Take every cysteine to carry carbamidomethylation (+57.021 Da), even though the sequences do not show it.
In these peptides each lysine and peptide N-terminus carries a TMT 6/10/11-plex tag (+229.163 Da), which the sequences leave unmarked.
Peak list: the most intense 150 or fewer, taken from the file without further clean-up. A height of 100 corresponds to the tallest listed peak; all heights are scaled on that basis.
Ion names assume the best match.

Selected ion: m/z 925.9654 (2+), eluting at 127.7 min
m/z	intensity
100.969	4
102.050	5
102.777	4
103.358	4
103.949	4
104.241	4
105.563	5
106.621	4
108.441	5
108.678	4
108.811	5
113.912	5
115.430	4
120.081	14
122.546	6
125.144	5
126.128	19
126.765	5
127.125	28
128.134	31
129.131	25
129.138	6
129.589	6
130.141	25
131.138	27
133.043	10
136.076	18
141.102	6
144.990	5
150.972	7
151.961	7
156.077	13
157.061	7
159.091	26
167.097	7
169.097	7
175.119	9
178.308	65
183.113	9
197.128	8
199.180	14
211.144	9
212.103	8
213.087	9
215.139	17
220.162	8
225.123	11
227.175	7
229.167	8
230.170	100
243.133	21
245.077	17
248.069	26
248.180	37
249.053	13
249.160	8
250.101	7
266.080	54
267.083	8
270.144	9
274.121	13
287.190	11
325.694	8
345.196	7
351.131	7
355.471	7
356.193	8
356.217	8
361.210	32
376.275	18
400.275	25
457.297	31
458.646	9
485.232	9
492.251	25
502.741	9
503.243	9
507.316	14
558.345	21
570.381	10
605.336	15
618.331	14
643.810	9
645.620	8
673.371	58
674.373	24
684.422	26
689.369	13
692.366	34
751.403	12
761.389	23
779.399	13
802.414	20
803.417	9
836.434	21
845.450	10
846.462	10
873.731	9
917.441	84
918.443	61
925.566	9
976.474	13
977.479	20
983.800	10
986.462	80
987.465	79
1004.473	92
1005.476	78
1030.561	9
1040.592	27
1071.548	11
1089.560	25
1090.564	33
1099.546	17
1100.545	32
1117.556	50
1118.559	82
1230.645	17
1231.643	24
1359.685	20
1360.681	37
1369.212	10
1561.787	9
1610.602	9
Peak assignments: tag reporter at 126.128; tag reporter at 127.125; tag reporter at 128.134; tag reporter at 129.131; tag reporter at 129.138; tag reporter at 130.141; tag reporter at 131.138; Imm-C(cam) at 133.043; tag ion at 230.170; y2-H2O at 248.069; y2 at 266.080; y2 iso1 at 267.083; b1 at 287.190; internal LIE at 356.217; b2 at 400.275; b3 at 457.297; y4 at 492.251; b4 at 558.345; b5 at 673.371; b5 iso1 at 674.373; b6 at 802.414; b6 iso1 at 803.417; b7 at 917.441; b7 iso1 at 918.443; a8 at 976.474; b8-H2O at 986.462; b8-H2O iso1 at 987.465; b8 at 1004.473; b8 iso1 at 1005.476; a9 at 1089.560; a9 iso1 at 1090.564; b9-H2O at 1099.546; b9 at 1117.556; b10 at 1230.645; b10 iso1 at 1231.643; b11 at 1359.685
Peptide candidates:
- GLGTDEDSLIEIICS - high, 99%
Molecular formula: C75[13C]4H132N17[15N]O30S
Calculated mass: 1849.9182 Da
Backbone bonds with an ion: 12 of 14
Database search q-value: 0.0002
From protein: Annexin A2 (Anxa2, P07356)
Precursor neutral mass: 1849.916 Da
Termini: one end was not made by the enzyme
Order not shown by the fragments: C14-S15

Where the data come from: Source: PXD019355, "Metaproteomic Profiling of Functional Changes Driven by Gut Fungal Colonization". Species: Mus musculus. Recorded for this sample: material: jejunal tissue. Enzyme used for proteolysis: trypsin. How were the spectra acquired? On Orbitrap Fusion Lumos, using HCD.